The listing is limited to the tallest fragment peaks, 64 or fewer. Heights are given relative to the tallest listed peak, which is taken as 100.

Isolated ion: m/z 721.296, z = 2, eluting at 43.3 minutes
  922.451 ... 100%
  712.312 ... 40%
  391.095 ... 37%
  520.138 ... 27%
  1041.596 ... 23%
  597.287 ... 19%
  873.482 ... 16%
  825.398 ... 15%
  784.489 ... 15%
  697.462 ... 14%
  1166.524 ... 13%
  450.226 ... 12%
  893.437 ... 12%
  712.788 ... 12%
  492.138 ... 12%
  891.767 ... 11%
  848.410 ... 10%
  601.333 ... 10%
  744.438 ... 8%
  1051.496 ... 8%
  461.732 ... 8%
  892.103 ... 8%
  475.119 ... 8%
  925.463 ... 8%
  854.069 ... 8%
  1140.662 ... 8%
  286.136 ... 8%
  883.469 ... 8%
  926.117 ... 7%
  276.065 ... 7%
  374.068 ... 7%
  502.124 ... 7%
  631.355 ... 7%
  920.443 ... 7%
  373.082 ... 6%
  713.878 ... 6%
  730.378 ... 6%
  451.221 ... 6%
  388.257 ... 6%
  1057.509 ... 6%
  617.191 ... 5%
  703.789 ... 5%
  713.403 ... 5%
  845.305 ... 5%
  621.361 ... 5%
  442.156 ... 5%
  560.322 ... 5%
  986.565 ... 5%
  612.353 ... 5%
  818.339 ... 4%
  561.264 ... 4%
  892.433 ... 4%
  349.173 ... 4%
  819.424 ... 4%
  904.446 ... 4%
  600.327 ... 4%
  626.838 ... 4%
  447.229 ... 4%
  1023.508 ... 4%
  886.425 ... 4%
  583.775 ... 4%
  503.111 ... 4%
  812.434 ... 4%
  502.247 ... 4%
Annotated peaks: y8 = 922.451, y6 = 712.312, b3 = 391.095, b4 = 520.138, y5 = 597.287, y7 = 825.398, y10 = 1166.524, y4 = 450.226, parent-NH3^2 = 712.788, a4 = 492.138, y9 = 1051.496, y8^2 = 461.732, b2 = 276.065, b4-H2O = 502.124, b3-H2O = 373.082, b5 = 617.191, b7 = 845.305, y3 = 349.173, y8-H2O = 904.446, y10^2 = 583.775
Sequence: C(+57.02)DDEPIDFTDSK (confident)
Mods: carbamidomethylation on C1
Molecular formula: C59H88N14O26S
Theoretical neutral mass: 1440.5715 Da
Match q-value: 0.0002
Observed mass: 1440.577 Da
Residues whose order the peaks leave open: C1-D2, D10-K12

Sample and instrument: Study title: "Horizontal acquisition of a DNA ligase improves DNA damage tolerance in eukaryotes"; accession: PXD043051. The sample was obtained from Adineta vaga. Experimental condition: material: whole animal soluble protein extract. Protease for the digest: trypsin. The spectra were recorded on timsTOF Pro.